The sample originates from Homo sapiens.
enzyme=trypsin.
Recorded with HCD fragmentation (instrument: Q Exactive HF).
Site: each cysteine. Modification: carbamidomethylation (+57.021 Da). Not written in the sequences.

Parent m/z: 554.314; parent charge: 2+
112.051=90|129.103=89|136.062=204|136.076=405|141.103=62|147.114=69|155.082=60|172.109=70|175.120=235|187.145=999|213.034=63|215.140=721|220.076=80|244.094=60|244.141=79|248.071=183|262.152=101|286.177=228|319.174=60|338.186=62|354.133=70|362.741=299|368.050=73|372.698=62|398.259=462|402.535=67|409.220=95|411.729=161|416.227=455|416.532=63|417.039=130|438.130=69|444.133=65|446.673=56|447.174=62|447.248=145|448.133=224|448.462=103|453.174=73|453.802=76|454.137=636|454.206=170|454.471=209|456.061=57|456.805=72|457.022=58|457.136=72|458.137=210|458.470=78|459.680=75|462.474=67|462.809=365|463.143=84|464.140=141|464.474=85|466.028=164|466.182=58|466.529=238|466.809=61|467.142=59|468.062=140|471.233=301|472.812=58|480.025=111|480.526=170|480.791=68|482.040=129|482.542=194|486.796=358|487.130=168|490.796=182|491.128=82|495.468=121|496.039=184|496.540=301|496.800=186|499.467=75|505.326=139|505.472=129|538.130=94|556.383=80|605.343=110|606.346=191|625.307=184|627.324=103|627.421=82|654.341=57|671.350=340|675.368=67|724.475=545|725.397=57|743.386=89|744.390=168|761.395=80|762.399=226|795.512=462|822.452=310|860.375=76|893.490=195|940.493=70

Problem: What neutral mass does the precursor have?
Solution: Take the m/z, subtract 1.00728, multiply what remains by 2, and you get 1106.613 Da.

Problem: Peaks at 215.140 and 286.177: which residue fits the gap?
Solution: The gap comes to 71.037. The residue that fits is alanine (A), residue mass 71.037.

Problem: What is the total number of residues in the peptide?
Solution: Residues: 10.

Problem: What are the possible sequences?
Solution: TIAPALVS[Phospho]KK - very strong, 99%

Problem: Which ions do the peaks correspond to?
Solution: 129.103 y_1-H2O, 147.114 y_1, 187.145 a_2, 215.140 b_2, 286.177 b_3, 319.174 y_5-NH3 2+, 362.741 y_7-H3PO4 2+, 398.259 y_8-H3PO4 2+, 411.729 y_7 2+, 447.248 y_8 2+, 505.326 precursor-H3PO4 2+, 556.383 y_5-H3PO4, 627.421 y_6-H3PO4, 724.475 y_7-H3PO4, 725.397 y_6, 795.512 y_8-H3PO4, 822.452 y_7, 893.490 y_8

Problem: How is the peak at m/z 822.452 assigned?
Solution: You are looking at y_7 at m/z 822.452, which corresponds to the last 7 residues (PALVSKK), charge 1+.

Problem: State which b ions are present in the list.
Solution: b2 and b3.

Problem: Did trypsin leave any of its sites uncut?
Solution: Number missed: 1, directly after K9.

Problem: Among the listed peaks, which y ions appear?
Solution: y1, y6, y7 and y8.